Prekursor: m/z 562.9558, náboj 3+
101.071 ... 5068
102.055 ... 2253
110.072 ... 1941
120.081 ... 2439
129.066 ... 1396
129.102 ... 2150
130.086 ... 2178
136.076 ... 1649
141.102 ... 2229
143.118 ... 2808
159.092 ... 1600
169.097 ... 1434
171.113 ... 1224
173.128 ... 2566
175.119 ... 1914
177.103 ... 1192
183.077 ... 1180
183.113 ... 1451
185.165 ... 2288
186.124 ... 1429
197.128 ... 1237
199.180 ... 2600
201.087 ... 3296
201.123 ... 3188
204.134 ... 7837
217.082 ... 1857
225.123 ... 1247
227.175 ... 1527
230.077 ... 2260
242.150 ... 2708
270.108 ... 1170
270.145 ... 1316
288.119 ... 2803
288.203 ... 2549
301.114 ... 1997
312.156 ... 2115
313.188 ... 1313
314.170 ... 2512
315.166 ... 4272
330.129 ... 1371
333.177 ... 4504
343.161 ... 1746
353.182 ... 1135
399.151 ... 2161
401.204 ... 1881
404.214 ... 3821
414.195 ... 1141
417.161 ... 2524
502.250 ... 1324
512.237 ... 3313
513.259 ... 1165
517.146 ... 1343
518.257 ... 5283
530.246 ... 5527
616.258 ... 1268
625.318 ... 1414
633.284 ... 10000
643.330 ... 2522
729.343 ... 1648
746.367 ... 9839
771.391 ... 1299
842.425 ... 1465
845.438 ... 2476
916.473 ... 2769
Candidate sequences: {"LSEAELQAVIDNAE[Carbamidomethyl]K": "60%", "LSEAELQAVIDNAEK[Carbamidomethyl]": "15%"}
Localization is not certain.
Identified fragments under the best match: 333.177 y2, 404.214 y3, 518.257 y4, 633.284 y5, 746.367 y6, 845.438 y7, 916.473 y8, 201.123 b2, 401.204 b4, 530.246 b5, 643.330 b6, 771.391 b7, 842.425 b8, 129.102 y1-H2O, 130.086 y1-NH3, 315.166 y2-H2O, 616.258 y5-NH3, 729.343 y6-NH3, 183.113 b2-H2O, 312.156 b3-H2O, 512.237 b5-H2O, 625.318 b6-H2O, 173.128 a2, 502.250 a5, 143.118 int AV-CO, 171.113 int AV, 183.077 int EA-H2O, 201.087 int EA, 217.082 int SE, 230.077 int DN, 242.150 int LQ, 270.108 int SEA-H2O, 288.119 int SEA, 301.114 int DNA, 313.188 int LQA, 314.170 int AEL, 330.129 int EAE, 343.161 int IDN, 414.195 int IDNA, 417.161 int SEAE, 101.071 imm. Q, 102.055 imm. E

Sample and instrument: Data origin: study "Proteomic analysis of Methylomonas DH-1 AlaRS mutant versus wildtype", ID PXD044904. Species of origin: Methylomonas sp. The study asks why a single-point mutation (L219M) in alanyl-tRNA synthetase raises lactate tolerance in the methanotroph Methylomonas sp. DH-1. Whole-cell proteomes of strains carrying wild-type AlaRS or AlaRS L219M were compared under normal growth and lactate stress. The sample: strain: DH-1; material: cells; medium: nitrate mineral salts medium with 20% methane. The protease here was trypsin. Precursors were fragmented using HCD; instrument: Q Exactive Plus.